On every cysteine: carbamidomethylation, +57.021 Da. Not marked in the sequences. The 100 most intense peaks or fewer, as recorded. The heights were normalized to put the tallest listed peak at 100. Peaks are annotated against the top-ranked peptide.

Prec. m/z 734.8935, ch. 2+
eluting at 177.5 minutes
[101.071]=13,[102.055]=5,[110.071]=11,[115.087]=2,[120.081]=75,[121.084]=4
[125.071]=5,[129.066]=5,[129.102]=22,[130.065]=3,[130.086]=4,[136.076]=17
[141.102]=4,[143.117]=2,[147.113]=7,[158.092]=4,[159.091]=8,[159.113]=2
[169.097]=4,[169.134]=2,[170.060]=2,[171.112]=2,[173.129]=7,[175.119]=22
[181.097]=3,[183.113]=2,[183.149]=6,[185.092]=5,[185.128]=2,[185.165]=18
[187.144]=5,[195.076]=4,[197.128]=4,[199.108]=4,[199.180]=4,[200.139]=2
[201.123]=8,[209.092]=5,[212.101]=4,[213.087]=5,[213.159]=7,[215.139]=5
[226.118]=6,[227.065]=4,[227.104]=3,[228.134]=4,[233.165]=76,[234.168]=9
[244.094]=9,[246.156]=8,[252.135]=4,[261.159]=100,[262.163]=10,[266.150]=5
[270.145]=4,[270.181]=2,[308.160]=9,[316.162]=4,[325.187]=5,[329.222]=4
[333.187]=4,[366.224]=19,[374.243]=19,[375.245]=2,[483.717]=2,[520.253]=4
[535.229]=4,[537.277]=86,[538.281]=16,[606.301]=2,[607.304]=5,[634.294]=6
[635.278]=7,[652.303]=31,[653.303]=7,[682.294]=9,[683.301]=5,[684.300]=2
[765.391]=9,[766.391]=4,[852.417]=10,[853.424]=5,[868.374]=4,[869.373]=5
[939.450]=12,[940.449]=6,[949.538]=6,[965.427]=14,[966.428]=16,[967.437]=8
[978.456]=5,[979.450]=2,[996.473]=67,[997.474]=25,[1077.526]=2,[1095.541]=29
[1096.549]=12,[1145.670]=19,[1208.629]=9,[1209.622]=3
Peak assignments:
175.119 → y1
333.187 → y3
537.277 → y5
652.303 → y6
765.391 → y7
852.417 → y8
939.450 → y9
996.473 → y10
1095.541 → y11
1208.629 → y12
261.159 → b2
374.243 → b3
158.092 → y1-NH3
316.162 → y3-NH3
520.253 → y5-NH3
634.294 → y6-H2O
635.278 → y6-NH3
978.456 → y10-H2O
1077.526 → y11-H2O
233.165 → a2
173.129 → internal SL-CO
183.113 → internal SL-H2O
185.165 → internal LV-CO
201.123 → internal SL
213.159 → internal LV
270.181 → internal LVG
120.081 → Imm-F
121.084 → Imm-F isotope
234.168 → a2 isotope
262.163 → b2 isotope
375.245 → b3 isotope
538.281 → y5 isotope
653.303 → y6 isotope
766.391 → y7 isotope
853.424 → y8 isotope
940.449 → y9 isotope
997.474 → y10 isotope
1096.549 → y11 isotope
1209.622 → y12 isotope
Plausible peptides:
#1 LFLVGSSLN(+0.98)GFGTR - almost certain
Modified residues: deamidation on N9; Molecular formula: C67H105N17O20; Monoisotopic mass: 1467.7722 Da; Precursor mass error: +0.2 ppm; Share of listed intensity explained: 67%; Protein's organism: Homo sapiens; Observed mass: 1467.772 Da; Order not fixed by the main ion series: L1-F2, G10-F11, G12-T13

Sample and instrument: Organism of origin: Homo sapiens. Sample conditions: strain: primary human umbilical vein endothelial cells (HUVEC); material: cells; extract: nuclear protein fraction; treatment: untreated control; method: Q Exactive, data-dependent label-free. The proteins underwent trypsin digestion. The data were collected using HCD fragmentation.